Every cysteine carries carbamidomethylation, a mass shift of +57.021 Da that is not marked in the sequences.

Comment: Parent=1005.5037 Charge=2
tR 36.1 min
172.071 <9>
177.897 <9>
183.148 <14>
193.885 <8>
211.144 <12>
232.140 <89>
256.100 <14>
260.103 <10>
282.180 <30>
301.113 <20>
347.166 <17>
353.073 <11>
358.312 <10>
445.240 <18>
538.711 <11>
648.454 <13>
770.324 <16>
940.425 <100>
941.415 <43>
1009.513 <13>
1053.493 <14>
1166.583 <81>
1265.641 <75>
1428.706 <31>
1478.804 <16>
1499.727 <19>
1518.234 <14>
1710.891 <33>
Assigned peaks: 232.14 is y2; 347.17 is y3; 770.32 is y6; 940.43 is y8; 1053.49 is y9; 1166.58 is y10; 1265.64 is y11; 1428.71 is y12; 1499.73 is y13; 172.07 is b2; 301.11 is b3; 183.15 is internal PL-CO; 211.14 is internal PL; 282.18 is internal PLA; 445.24 is internal PLAY
ID: NGEPLAYVLLGIMYEN[Deamidated]GR
Estimated probability: 99%
Modified residues: deamidation on N16
Monoisotopic mass: 2008.9928 Da
Share of listed intensity explained: 73%
Bonds covered: 11 of 17
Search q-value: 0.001
Residues whose order the peaks leave open: N1-G2, P4-L5, G11-I12, M13-E15, G17-R18

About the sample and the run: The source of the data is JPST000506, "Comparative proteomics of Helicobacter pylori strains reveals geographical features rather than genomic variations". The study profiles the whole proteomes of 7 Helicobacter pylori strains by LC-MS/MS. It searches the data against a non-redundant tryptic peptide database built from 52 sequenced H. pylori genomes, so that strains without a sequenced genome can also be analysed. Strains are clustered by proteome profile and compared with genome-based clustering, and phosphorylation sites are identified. Experimental condition: organism: Helicobacter pylori. The sample was digested using trypsin.